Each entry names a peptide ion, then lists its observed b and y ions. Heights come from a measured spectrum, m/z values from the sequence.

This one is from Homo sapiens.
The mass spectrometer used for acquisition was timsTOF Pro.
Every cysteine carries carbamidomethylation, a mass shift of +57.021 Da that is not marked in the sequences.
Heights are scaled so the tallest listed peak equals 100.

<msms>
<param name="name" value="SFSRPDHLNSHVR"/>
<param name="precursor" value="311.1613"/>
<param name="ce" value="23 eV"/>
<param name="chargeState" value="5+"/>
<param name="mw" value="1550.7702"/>
<peak_mz>274.187 411.246 478.241 498.278 612.321</peak_mz>
<height>100 67 99 60 54</height>
<ann>"y_2" "y_3" "b_4" "y_4" "y_5"</ann>
</msms>

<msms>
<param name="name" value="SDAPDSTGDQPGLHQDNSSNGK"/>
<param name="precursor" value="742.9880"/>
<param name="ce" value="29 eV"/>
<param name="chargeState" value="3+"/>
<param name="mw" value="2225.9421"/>
<peak_mz>274.103 371.156 405.209 486.183 493.718 573.215 606.284 627.297 674.263 721.311 748.840 777.351 827.874 846.311 849.370 871.390 928.904 974.370 977.430 986.429 1012.415 1012.949 1099.513 1253.587</peak_mz>
<height>69 78 27 36 71 44 96 48 37 41 52 62 70 19 31 100 66 64 73 8 20 36 34 20</height>
<ann>"b_3" "b_4" "y_4" "b_5" "y_9²⁺" "b_6" "y_6" "y_12²⁺" "b_7" "y_7" "y_14²⁺" "y_15²⁺" "y_16²⁺" "b_9" "y_8" "y_17²⁺" "y_18²⁺" "b_10" "y_19²⁺" "y_9" "b_20²⁺" "y_20²⁺" "y_10" "y_12"</ann>
</msms>

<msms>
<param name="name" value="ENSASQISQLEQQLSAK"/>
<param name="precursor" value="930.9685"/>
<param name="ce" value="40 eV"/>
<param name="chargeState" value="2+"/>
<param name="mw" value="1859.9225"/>
<peak_mz>305.182 331.125 402.162 418.266 489.194 546.325 617.253 674.383 730.337 803.426 817.369 916.510 945.427 1044.568 1058.511 1131.600 1244.684 1372.743 1443.671 1459.775</peak_mz>
<height>100 44 60 83 59 89 99 62 54 95 50 61 49 24 60 45 25 20 52 28</height>
<ann>"y_3" "b_3" "b_4" "y_4" "b_5" "y_5" "b_6" "y_6" "b_7" "y_7" "b_8" "y_8" "b_9" "y_9" "b_10" "y_10" "y_11" "y_12" "b_13" "y_13"</ann>
</msms>

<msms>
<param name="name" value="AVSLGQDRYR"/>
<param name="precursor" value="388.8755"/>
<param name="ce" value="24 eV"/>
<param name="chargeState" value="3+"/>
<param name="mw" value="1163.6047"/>
<peak_mz>338.182 397.699 454.241 494.283 497.757 547.291</peak_mz>
<height>33 31 52 35 100 72</height>
<ann>"y_2" "y_6²⁺" "y_7²⁺" "y_3" "y_8²⁺" "y_9²⁺"</ann>
</msms>

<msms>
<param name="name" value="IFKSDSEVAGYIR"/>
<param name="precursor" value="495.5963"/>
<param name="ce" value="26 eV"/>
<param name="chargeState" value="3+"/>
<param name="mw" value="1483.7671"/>
<peak_mz>451.266 508.288 579.325 612.815 686.349 807.388 1096.527</peak_mz>
<height>85 70 100 49 30 48 46</height>
<ann>"y_3" "y_4" "y_5" "y_11²⁺" "y_12²⁺" "b_7" "y_10"</ann>
</msms>

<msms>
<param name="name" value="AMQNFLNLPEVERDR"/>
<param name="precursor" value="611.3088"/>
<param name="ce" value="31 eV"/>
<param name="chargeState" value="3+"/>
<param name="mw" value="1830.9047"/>
<peak_mz>290.146 331.143 445.186 446.247 450.730 507.272 564.294 592.255 620.836 674.358 694.370 705.339 751.392 815.421 829.404 880.941 900.453 1127.580</peak_mz>
<height>35 9 26 21 50 21 43 4 27 16 39 8 100 29 24 30 35 22</height>
<ann>"y_2" "b_3" "b_4" "y_3" "y_7²⁺" "y_8²⁺" "y_9²⁺" "b_5" "y_10²⁺" "y_5" "y_11²⁺" "b_6" "y_12²⁺" "y_13²⁺" "b_14²⁺" "y_14²⁺" "y_7" "y_9"</ann>
</msms>

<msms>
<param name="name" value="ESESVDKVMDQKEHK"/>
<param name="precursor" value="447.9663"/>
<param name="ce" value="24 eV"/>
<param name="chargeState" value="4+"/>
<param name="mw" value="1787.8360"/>
<peak_mz>284.172 335.188 413.214 507.755 541.309 571.803 629.316 669.368 678.851 722.367 775.347 784.395 915.435 1014.504</peak_mz>
<height>56 49 15 71 59 100 61 47 46 61 31 14 18 40</height>
<ann>"y_2" "y_5²⁺" "y_3" "y_8²⁺" "y_4" "y_9²⁺" "y_10²⁺" "y_5" "y_11²⁺" "y_12²⁺" "b_7" "y_6" "y_7" "y_8"</ann>
</msms>

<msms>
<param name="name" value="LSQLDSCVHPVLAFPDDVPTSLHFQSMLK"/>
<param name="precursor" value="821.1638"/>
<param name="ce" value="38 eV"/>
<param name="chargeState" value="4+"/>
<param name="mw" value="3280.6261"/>
<peak_mz>502.273 557.293 596.313 606.328 644.840 694.374 710.866 753.396 804.356 809.401 857.927 890.440 890.455 931.461 1003.539 1023.522 1090.571 1096.538 1121.583 1191.619 1239.646 1288.672</peak_mz>
<height>86 18 66 46 100 40 56 55 52 80 49 17 50 57 15 96 37 40 58 24 17 71</height>
<ann>"y_8²⁺" "b_5" "y_10²⁺" "y_5" "y_11²⁺" "y_12²⁺" "b_13²⁺" "y_6" "b_7" "y_14²⁺" "y_15²⁺" "b_16²⁺" "y_7" "y_16²⁺" "y_8" "y_18²⁺" "y_9" "b_20²⁺" "y_20²⁺" "y_10" "y_22²⁺" "y_11"</ann>
</msms>

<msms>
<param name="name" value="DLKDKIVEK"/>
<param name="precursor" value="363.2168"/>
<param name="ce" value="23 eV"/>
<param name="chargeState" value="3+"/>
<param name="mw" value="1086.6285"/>
<peak_mz>276.155 308.705 357.213 375.224 430.266 472.240 488.308 600.335 616.403 713.419 731.430</peak_mz>
<height>37 78 31 64 76 100 53 54 21 28 50</height>
<ann>"y_2" "y_5²⁺" "b_3" "y_3" "y_7²⁺" "b_4" "y_4" "b_5" "y_5" "b_6" "y_6"</ann>
</msms>

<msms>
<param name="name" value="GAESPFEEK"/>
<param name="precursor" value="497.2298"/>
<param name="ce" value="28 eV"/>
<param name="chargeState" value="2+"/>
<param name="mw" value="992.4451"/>
<peak_mz>276.155 405.198 552.266 649.319 718.304 736.351 865.394</peak_mz>
<height>73 51 96 100 46 69 52</height>
<ann>"y_2" "y_3" "y_4" "y_5" "b_7" "y_6" "y_7"</ann>
</msms>

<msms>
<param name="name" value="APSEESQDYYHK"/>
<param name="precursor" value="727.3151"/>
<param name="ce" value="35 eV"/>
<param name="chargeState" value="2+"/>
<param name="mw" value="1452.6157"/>
<peak_mz>385.172 447.235 514.214 601.246 610.298 725.325 729.305 844.332 940.416 1069.458 1198.501 1285.533</peak_mz>
<height>43 18 100 43 80 74 73 32 97 58 52 28</height>
<ann>"b_4" "y_3" "b_5" "b_6" "y_4" "y_5" "b_7" "b_8" "y_7" "y_8" "y_9" "y_10"</ann>
</msms>

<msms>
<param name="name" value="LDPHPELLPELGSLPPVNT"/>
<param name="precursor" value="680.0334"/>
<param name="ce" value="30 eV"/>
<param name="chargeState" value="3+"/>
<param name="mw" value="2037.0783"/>
<peak_mz>463.230 506.777 527.282 571.298 627.840 640.366 656.351 689.325 699.867 756.409 784.420 802.409 853.462 902.996 915.493 1026.547 1141.589 1511.810</peak_mz>
<height>100 55 91 94 32 76 59 33 27 45 44 27 23 26 73 19 34 26</height>
<ann>"b_4" "b_9²⁺" "y_5" "b_10²⁺" "b_11²⁺" "y_6" "b_12²⁺" "b_6" "b_13²⁺" "b_14²⁺" "y_8" "b_7" "b_16²⁺" "b_17²⁺" "b_8" "y_10" "b_10" "b_14"</ann>
</msms>